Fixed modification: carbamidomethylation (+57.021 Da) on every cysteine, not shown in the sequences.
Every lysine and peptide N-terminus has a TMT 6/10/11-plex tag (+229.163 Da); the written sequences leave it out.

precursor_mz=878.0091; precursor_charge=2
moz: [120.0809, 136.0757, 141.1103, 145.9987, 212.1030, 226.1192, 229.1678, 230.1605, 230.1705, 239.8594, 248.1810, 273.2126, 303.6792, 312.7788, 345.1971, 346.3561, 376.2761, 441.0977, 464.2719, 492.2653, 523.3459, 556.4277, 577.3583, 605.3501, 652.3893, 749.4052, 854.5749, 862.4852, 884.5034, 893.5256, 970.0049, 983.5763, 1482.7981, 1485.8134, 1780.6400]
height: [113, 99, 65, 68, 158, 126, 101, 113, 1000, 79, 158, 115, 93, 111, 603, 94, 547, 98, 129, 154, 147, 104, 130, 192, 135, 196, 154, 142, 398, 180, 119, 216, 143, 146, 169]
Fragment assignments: cleaved tag = 230.1705 | b1 = 345.1971 | y1 = 376.2761 | b5 = 749.4052 | b3 = 605.3501 | y5 = 893.5256 | b2 = 492.2653 | y2 = 523.3459 | b6 = 862.4852 | y3 = 652.3893 | a3 = 577.3583 | a2 = 464.2719 | immonium F = 120.0809
Potential peptides:
  DFLSGIQIEFK (0.99)
Formula: C77[13C]8H133N15[15N]2O22; Precursor error: +0.9 ppm; Share of listed intensity explained: 56%; Bond coverage: 8 of 10; Source protein: Intermembrane lipid transfer protein VPS13C (VPS13C, Q709C8); Protein positions: 3182-3192

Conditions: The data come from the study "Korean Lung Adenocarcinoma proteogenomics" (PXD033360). Sample from Homo sapiens. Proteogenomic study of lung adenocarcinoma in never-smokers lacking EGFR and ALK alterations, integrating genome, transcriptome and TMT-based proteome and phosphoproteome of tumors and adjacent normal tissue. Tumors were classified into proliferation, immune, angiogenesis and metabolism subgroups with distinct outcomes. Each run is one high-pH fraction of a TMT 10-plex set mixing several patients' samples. Sample conditions: material: lung tissue; clinical group: never-smoker lung adenocarcinoma without EGFR or ALK alteration; extract: tryptic peptides, high-pH reversed-phase fraction, global proteome; fraction: 16. The proteins had been digested by trypsin. The fragmentation method was HCD, and the measurements were made on Q Exactive.